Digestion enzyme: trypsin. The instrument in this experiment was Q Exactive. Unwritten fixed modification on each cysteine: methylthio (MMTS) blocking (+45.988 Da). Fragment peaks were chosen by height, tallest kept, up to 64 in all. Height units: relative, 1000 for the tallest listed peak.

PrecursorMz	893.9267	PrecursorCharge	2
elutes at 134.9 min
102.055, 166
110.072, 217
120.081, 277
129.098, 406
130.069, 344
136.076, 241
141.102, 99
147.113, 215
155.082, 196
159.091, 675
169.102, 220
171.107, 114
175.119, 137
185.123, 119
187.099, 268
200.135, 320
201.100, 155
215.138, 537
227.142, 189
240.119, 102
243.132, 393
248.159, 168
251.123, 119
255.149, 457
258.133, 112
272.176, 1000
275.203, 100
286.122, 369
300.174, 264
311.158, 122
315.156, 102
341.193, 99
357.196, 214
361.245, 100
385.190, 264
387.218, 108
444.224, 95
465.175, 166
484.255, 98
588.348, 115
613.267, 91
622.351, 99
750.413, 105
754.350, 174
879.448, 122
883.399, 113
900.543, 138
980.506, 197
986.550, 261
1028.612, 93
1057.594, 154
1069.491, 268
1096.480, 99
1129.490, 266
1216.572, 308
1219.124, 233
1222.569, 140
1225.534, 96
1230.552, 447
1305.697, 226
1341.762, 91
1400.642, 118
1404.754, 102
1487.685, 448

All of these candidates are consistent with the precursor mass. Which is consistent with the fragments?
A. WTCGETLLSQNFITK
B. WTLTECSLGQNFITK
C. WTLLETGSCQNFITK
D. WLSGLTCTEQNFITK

D - WLSGLTCTEQNFITK. For the b and y ions, the match counts are 5 for A, 5 for B, 5 for C and 13 for D.

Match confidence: 0.99
Peaks accounted for: y1 = 147.113; y2 = 248.159; y3 = 361.245; y5 = 622.351; y6 = 750.413; y7 = 879.448; y8 = 980.506; y9 = 1129.490; y10 = 1230.552; y12 = 1400.642; y13 = 1487.685; b2 = 300.174; b4 = 444.224; a2 = 272.176; imm. E = 102.055; imm. F = 120.081; imm. W = 159.091